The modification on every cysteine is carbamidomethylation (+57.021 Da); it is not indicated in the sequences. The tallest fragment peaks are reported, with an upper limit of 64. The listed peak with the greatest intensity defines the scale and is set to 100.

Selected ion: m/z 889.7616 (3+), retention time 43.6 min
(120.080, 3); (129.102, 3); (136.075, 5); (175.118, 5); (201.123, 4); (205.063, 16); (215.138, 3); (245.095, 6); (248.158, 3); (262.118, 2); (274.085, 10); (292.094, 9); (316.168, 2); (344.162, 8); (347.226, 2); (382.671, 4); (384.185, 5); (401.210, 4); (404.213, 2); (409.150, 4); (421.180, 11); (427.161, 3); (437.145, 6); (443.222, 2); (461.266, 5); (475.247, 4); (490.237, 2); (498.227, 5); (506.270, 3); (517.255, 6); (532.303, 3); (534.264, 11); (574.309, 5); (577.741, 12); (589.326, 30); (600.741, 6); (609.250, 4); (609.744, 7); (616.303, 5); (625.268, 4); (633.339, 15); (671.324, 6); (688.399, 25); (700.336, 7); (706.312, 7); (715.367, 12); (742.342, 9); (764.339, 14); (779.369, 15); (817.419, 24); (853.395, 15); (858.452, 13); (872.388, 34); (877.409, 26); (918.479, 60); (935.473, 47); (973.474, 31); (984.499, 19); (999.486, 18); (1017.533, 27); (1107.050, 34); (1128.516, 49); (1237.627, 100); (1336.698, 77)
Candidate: M(+15.99)GSYPM(+15.99)VPGHEIVGYVTEVGANVTK [0.99]
Monoisotopic mass: 2666.2720 Da
Mass error: -3.4 ppm
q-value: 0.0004
Measured neutral mass: 2666.263 Da
Residues whose order the peaks leave open: M1-G2, P5-V7, P8-G9, H10-E11, G14-Y15, T17-E18, T24-K25
Identified fragments:
1237.63,y(12)
1336.70,y(13)
918.48,y(9)
935.47,y(18)^2+
1107.05,y(21)^2+
589.33,y(6)
1017.53,y(10)
688.40,y(7)
205.06,b(2)
858.45,y(16)^2+
534.26,int. PGHEI
421.18,int. PGHE
274.09,b(3)-H2O
292.09,b(3)
344.16,int. PM(+15.99)V
609.74,b(11)^2+
437.15,b(4)-H2O
245.10,int. PM(+15.99)
600.74,b(11)-H2O^2+
136.08,immonium Y
461.27,y(4)
201.12,int. VT
129.10,y(1)-H2O
248.16,y(2)
532.30,y(5)
347.23,y(3)

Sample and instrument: Organism of origin: Polytomella sp. SAG 198.80. Sample details: strain: SAG 198.80; material: cells; medium: HAP medium with acetate (1 gC/L); time: exponential growth phase. The peptides result from digestion with trypsin. Data were collected on Q Exactive HF.